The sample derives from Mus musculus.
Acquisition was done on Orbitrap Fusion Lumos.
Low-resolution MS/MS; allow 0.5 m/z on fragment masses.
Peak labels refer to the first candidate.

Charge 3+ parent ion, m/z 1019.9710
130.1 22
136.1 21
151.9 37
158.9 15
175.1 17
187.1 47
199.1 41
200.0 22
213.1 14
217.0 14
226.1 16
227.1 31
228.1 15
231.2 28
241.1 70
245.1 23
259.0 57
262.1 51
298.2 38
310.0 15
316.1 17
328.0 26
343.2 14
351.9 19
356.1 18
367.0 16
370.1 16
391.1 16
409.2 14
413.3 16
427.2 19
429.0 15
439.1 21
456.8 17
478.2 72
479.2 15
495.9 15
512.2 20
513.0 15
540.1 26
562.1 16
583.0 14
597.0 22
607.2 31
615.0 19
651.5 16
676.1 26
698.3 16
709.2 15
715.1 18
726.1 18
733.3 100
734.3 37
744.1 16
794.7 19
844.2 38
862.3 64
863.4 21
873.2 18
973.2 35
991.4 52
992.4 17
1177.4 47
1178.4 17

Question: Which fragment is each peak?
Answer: y1 +R 175.1 | y2 +S 262.1 | y3 +E 391.1 | y4 +S 478.2 | y5 +E 607.2 | y6-H3PO4 676.1 | y7-H3PO4 733.3 | y8-H3PO4 862.3 | y9-H3PO4 991.4 | b2-H2O 227.1 | b4-H3PO4 429.0 | b7-H3PO4 744.1 | b8-H3PO4 873.2 | a2 217.0 | b2 or y2-NH3 245.1 | y11-H3PO4 or b20-H3PO4++ 1177.4 | y4 iso1 479.2 | y7-H3PO4 iso1 734.3 | y8-H3PO4 iso1 863.4 | y9-H3PO4 iso1 992.4

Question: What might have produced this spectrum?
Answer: {"EDDS(ph)EGEES(ph)EEEEEGEEEGS(ph)ESESR": "secure"}